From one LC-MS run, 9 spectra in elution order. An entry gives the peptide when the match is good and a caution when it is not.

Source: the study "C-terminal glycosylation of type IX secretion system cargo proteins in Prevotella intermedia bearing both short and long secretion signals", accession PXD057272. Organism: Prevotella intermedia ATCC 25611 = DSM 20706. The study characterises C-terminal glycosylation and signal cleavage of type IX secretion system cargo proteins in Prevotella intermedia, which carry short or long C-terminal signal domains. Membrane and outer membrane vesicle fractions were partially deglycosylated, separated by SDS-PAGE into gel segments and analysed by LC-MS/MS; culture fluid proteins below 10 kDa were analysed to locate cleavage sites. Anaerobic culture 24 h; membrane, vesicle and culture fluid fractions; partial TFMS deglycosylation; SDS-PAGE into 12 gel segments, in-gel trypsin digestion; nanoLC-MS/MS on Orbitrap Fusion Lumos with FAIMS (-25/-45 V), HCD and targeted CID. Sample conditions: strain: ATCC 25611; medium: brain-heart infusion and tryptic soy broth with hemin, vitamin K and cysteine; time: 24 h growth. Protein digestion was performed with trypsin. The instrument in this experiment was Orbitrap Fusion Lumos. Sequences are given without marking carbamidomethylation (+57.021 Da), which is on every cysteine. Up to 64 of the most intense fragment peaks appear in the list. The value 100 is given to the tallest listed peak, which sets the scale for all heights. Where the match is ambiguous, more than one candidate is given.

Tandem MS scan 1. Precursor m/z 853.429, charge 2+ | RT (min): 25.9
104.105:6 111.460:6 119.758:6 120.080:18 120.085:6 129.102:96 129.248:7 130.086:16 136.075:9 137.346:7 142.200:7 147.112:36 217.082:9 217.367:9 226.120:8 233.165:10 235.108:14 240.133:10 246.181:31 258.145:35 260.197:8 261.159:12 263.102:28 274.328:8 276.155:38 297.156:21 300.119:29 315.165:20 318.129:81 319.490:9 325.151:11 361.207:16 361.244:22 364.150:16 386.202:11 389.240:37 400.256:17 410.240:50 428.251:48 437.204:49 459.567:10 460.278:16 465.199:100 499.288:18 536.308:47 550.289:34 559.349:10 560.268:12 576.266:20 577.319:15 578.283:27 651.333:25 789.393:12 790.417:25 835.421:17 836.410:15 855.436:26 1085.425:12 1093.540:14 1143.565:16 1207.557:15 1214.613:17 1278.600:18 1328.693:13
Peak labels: y1-H2O at 129.102, b4-H2O at 410.240, b4 at 428.251, y1 at 147.112, y2 at 246.181, b3-H2O at 297.156, b3 at 315.165, y12 at 1278.600, b5 at 499.288, y7 at 835.421, a4 at 400.256, y3 at 361.207, y11-CH4SO at 1143.565, y1-NH3 at 130.086, y4 at 460.278, y11 at 1207.557, y5 at 559.349
Sequence: ADKLANGSNQ[+0.9840]M[+15.9949]VVDVK (prob. 65%); alternatively ADKLAN[+0.9840]GSNQM[+15.9949]VVDVK (prob. 25%); alternatively ADKLANGSN[+0.9840]QM[+15.9949]VVDVK (prob. 10%)

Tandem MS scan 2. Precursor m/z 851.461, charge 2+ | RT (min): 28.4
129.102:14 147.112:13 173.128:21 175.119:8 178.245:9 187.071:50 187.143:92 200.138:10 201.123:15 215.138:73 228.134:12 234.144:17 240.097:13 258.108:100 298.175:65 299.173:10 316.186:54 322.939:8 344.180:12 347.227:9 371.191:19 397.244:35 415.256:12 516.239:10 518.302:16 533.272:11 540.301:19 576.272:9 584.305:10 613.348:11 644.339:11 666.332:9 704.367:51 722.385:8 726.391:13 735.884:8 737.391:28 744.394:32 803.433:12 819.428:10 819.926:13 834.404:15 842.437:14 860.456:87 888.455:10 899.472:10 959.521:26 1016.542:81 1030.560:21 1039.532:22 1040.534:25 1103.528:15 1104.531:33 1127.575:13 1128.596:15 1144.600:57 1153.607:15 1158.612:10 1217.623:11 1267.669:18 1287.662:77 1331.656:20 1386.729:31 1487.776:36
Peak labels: a2 at 187.143, y8 at 860.456, y10 at 1016.542, y12 at 1287.662, b2 at 215.138, b3-H2O at 298.175, y11 at 1144.600, b3 at 316.186, y6 at 704.367, int(GE) at 187.071, y14 at 1487.776, b4-H2O at 397.244, y14 2+ at 744.394, y13 at 1386.729, y9 at 959.521, int(TV-CO) at 173.128, int(VE[+14.0157]Q) at 371.191, b5-H2O at 540.301, y4 at 518.302, int(TV) at 201.123, y1-H2O at 129.102, y8-H2O at 842.437, y11-NH3 at 1127.575, y1 at 147.112, b4 at 415.256, int(TVE[+14.0157]) at 344.180, y7 at 803.433, y12 2+ at 644.339, b9 at 899.472, y14-NH3 2+ at 735.884
Sequence: TITVE[+14.0157]QGVGVGETNRK (prob. 90%)

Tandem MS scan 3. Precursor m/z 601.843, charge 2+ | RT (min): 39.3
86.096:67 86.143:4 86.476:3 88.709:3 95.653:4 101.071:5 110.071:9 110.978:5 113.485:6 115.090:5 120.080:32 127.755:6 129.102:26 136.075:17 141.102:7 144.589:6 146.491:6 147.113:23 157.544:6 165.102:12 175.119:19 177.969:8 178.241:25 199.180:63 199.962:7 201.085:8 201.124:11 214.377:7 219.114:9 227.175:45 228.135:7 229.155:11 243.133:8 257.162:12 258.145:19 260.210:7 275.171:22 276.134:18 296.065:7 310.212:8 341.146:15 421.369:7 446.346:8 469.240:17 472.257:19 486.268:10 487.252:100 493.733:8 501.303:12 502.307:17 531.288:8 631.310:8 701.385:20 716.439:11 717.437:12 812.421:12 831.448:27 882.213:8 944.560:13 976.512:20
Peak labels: y4 at 487.252, imm L/I at 86.096, a2 at 199.180, b2 at 227.175, imm F at 120.080, y1-H2O at 129.102, y1 at 147.113, y2 at 275.171, y8 at 976.512, y6 at 701.385, y2-NH3 at 258.145, int(FQ) at 276.134, y4-H2O at 469.240, b4 at 502.307, int(PN[+0.9840]Q) at 341.146, y2-H2O at 257.162, y7-NH3 at 812.421, b6 at 716.439, imm Q at 101.071
Sequence: ILFQTIPN[+0.9840]QK (prob. 98%)

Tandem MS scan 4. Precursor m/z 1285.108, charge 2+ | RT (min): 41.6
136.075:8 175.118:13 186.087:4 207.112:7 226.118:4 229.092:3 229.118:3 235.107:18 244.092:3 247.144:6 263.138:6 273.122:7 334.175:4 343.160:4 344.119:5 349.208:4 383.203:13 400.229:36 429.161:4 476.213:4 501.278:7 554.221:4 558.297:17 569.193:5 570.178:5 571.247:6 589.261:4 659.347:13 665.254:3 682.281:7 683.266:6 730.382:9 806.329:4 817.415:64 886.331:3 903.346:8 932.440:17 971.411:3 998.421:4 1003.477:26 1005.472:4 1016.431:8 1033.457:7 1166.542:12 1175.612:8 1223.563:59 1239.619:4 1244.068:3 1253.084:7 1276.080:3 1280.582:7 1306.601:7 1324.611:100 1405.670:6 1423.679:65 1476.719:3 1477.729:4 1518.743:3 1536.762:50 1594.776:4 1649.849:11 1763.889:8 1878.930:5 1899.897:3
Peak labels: y13 at 1324.611, y14 at 1423.679, y8 at 817.415, y12 at 1223.563, y15 at 1536.762, y3 at 400.229, y10 at 1003.477, b2 at 235.107, y9 at 932.440, y5 at 558.297, y6 at 659.347, y3-NH3 at 383.203, y1 at 175.118, y11 at 1166.542, y16 at 1649.849, y7 at 730.382, b8-NH3 at 903.346, b9-NH3 at 1016.431, imm Y at 136.075, y17 at 1763.889, b9 at 1033.457, y13-H2O at 1306.601, y4 at 501.278, a2 at 207.112, y14-H2O at 1405.670, y18 at 1878.930, int(NNN[+0.9840]) at 344.119, b3 at 334.175, int(VEN) at 343.160, b7 at 806.329, int(PQ) at 226.118, int(EN) at 244.092, int(VE) at 229.118, y15-H2O at 1518.743, int(NN) at 229.092
Sequence: YAVENNN[+0.9840]NLLVTGYADSATGTPQR (prob. 65%); alternatively YAVEN[+0.9840]NNNLLVTGYADSATGTPQR (prob. 20%); alternatively YAVENN[+0.9840]NNLLVTGYADSATGTPQR (prob. 10%)

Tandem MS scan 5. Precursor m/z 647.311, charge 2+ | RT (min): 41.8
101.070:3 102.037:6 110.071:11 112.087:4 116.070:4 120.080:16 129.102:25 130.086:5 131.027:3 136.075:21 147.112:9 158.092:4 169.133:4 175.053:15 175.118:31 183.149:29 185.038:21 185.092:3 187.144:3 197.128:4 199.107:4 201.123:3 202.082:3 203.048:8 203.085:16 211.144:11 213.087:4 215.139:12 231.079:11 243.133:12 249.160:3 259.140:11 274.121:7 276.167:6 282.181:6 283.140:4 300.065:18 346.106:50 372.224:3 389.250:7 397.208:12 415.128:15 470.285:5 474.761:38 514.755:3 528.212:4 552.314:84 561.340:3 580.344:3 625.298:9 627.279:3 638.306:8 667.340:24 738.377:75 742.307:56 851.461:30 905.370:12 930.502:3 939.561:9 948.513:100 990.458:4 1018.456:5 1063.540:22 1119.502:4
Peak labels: y8 at 948.513, y4 at 552.314, y6 at 738.377, b7 at 742.307, b3 at 346.106, y8 2+ at 474.761, y1 at 175.118, y7 at 851.461, int(PI-CO) at 183.149, y5 at 667.340, y9 at 1063.540, imm Y at 136.075, a2 at 203.085, int(LT) at 215.139, b8 at 905.370, int(DPIA) at 397.208, int(PI) at 211.144, y2-NH3 at 259.140, b2 at 231.079, prec-H2O 2+ at 638.306, y3 at 389.250, y2 at 276.167, int(PIA) at 282.181, b9 at 1018.456, int(LT-H2O) at 197.128, a9 at 990.458, b10 at 1119.502, int(DP) at 213.087, y1-NH3 at 158.092, imm R-NH3 at 112.087, y3-NH3 at 372.224, int(LT-CO) at 187.144, int(DP-CO) at 185.092, y8-H2O at 930.502, b6 at 627.279
Sequence: M[+15.9949]T[-18.0106]DPIADYLTR (prob. 90%)

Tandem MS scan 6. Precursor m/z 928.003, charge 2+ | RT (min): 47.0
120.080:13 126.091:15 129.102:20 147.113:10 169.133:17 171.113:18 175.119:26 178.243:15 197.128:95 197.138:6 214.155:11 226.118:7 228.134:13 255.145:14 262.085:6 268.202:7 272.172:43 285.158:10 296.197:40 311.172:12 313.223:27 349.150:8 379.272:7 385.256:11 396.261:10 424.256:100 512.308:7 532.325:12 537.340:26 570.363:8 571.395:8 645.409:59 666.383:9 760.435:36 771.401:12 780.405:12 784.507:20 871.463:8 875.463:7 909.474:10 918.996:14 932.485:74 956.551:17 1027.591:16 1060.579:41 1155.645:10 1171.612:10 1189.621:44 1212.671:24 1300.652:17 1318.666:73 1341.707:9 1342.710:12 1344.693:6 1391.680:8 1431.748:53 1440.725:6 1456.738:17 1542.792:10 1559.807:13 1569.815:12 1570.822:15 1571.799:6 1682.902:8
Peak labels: b4 at 424.256, b2 at 197.128, y8 at 932.485, y11 at 1318.666, y5 at 645.409, y12 at 1431.748, y10 at 1189.621, y2 at 272.172, y9 at 1060.579, b3 at 296.197, y6 at 760.435, y1 at 175.119, b5 at 537.340, y11-H2O at 1300.652, a2 at 169.133, prec-H2O 2+ at 918.996, y2-NH3 at 255.145, int(VQ) at 228.134, imm F at 120.080, y13 at 1559.807, y13-H2O 2+ at 771.401, y4 at 532.325, y13 2+ at 780.405, y3 at 385.256, y10-H2O at 1171.612, a4 at 396.261, int(GVQ) at 285.158, y13-NH3 at 1542.792, b6 at 666.383, y7 at 875.463, a3 at 268.202
Sequence: [+26.0157]-LGVQIEEKGDDLFIPR (prob. 90%)

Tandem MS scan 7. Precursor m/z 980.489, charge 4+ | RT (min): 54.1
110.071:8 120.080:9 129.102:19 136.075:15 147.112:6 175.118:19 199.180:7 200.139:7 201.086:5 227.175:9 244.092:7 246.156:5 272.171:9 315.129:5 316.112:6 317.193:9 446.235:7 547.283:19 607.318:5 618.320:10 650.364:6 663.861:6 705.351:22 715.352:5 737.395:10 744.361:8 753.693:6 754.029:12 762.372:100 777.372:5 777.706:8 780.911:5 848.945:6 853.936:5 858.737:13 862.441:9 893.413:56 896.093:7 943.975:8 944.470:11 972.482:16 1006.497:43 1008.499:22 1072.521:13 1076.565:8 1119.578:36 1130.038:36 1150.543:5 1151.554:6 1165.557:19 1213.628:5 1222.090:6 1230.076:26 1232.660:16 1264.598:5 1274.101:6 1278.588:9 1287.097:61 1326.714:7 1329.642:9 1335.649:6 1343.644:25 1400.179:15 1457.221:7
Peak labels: y8 at 762.372, b22 2+ at 1287.097, y9 at 893.413, y10 at 1006.497, b19 2+ at 1130.038, y11 at 1119.578, b21 2+ at 1230.076, b23 2+ at 1343.644, y7 at 705.351, y5 at 547.283, b20 2+ at 1165.557, y1 at 175.118, y12 at 1232.660, b16 2+ at 972.482, b24 2+ at 1400.179, imm Y at 136.075, b18 2+ at 1072.521, b19 3+ isotope at 754.029, b15 2+ isotope at 944.470, y6 at 618.320, b12 2+ at 737.395, int(II) at 227.175, b22-NH3 2+ at 1278.588, imm F at 120.080, y3 at 317.193, b14 2+ at 862.441, b15 2+ at 943.975, b20 3+ isotope at 777.706, y8-H2O at 744.361, imm H at 110.071, b9 at 1076.565, b11 at 1326.714, int(EN) at 244.092, y4 at 446.235, int(II-CO) at 199.180, b23 3+ at 896.093, b11 2+ at 663.861, b19 3+ at 753.693, int(AED) at 316.112, b14-NH3 2+ at 853.936, b10 at 1213.628, b20 3+ at 777.372, b18 3+ at 715.352, int(AE) at 201.086, y2 at 246.156, int(AEN) at 315.129, b10 2+ at 607.318, b13 2+ at 780.911
Sequence: IKDITGREYHLFSYYGAEDAENIIILMGSATEAAR as its M+1 isotope (prob. 98%)

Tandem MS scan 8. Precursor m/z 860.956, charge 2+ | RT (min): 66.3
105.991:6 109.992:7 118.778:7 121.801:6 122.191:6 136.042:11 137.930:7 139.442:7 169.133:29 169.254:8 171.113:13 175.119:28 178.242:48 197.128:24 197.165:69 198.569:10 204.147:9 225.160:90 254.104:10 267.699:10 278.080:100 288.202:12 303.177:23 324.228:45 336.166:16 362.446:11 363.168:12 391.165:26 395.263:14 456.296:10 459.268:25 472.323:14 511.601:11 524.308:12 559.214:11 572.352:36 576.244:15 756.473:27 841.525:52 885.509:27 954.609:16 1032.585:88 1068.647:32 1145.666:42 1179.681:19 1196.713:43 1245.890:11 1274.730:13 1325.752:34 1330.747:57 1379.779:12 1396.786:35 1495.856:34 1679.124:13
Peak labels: b2 at 278.080, y10 at 1032.585, y13 at 1330.747, y11 at 1145.666, y6 at 572.352, y1 at 175.119, y8 at 756.473, y9 at 885.509, b3 at 391.165, y5 at 459.268, y3 at 303.177, b5 at 576.244, a3 at 363.168, b5-NH3 at 559.214, a1 at 136.042
Sequence: M[+31.9898]NLGQIFEAILGVAGR (prob. 85%)

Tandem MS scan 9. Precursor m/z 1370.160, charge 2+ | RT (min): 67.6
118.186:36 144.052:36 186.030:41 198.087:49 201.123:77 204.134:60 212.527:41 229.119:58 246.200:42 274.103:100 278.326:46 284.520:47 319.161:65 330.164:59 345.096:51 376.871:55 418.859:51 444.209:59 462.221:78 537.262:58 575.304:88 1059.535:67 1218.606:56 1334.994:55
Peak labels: int(TGD) at 274.103, y5 at 575.304, y4 at 462.221, a2 at 201.123, y9 at 1059.535, y3 at 319.161, y2 at 204.134, y4-H2O at 444.209, b3 at 330.164, b2 at 229.119
Sequence: DITGDTSFLEM[+15.9949]LDILNEQLIE[+14.0157]DGK (prob. 40%)